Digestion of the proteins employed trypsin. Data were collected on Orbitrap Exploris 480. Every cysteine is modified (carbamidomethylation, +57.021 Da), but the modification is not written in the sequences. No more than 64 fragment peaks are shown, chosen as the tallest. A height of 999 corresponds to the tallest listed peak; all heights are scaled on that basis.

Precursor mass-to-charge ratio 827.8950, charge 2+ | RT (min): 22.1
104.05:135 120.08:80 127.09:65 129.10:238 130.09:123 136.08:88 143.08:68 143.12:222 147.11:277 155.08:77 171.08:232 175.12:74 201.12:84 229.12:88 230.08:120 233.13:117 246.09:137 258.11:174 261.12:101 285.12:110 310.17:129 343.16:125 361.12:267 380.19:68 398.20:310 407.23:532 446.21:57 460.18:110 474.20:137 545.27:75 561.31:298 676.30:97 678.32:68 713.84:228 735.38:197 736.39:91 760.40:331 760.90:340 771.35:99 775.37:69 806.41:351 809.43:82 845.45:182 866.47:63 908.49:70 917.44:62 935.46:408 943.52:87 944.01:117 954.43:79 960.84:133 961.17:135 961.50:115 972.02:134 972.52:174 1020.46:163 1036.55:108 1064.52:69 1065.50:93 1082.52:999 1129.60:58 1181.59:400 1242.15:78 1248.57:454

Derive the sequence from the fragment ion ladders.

Charge 2+ and m/z 827.8950 put the neutral mass of the precursor at 1653.775 Da.

y ions read from the C-terminal end; the starting point is water plus a proton (19.018):
y1 147.11: +128.09 = K
y2 310.17: +163.06 = Y
y3 407.23: +97.06 = P
y(n) 735.38: +328.15 = a stretch of undetermined residues
y(n) 806.41: +71.03 = A
y(n) 935.46: +129.05 = E
y(n) 1082.52: +147.06 = F
y(n) 1181.59: +99.07 = V
End of the y ladder to MH+: 473.19 = a stretch of undetermined residues

b ions: N-terminus first, starting mass one proton (1.007):
b2 229.12: +228.11 = a gap consistent with D + L/I, or E + V, or M + P
b(n) 343.16: +114.04 = a mass that would fit N, or G + G
b(n) 474.20: +131.04 = M
b(n) 1248.57: +774.37 = a stretch of undetermined residues
From: last b ion; to: whole peptide (MH+ - H2O); difference: 388.20 = a stretch of undetermined residues

Combined: <228.11><114.04>MVFEA<328.15>PYK. These steps give only the mass of each gap.

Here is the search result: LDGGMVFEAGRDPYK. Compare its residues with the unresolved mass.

LD weighs 228.111, for the gap of 228.11.
GG weighs 114.043, for the gap of 114.04.
GRD weighs 328.150, for the gap of 328.15.
Calculated mass 1653.782 Da; observed 1653.775 Da.

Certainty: 99%
Ion assignments:
m/z 104.05: imm(M)
m/z 120.08: imm(F)
m/z 129.10: y1-H2O
m/z 130.09: y1-NH3
m/z 136.08: imm(Y)
m/z 147.11: y1
m/z 201.12: a2
m/z 229.12: b2
m/z 230.08: internal DGG
m/z 233.13: internal PY-CO
m/z 246.09: internal GGM
m/z 258.11: internal EAG
m/z 261.12: internal PY
m/z 310.17: y2
m/z 343.16: b4
m/z 361.12: internal DGGM
m/z 407.23: y3
m/z 446.21: a5
m/z 474.20: b5
m/z 713.84: y13++
m/z 735.38: y6
m/z 771.35: y14++
m/z 806.41: y7
m/z 917.44: y8-H2O
m/z 935.46: y8
m/z 1064.52: y9-H2O
m/z 1065.50: y9-NH3
m/z 1082.52: y9
m/z 1181.59: y10
m/z 1248.57: b12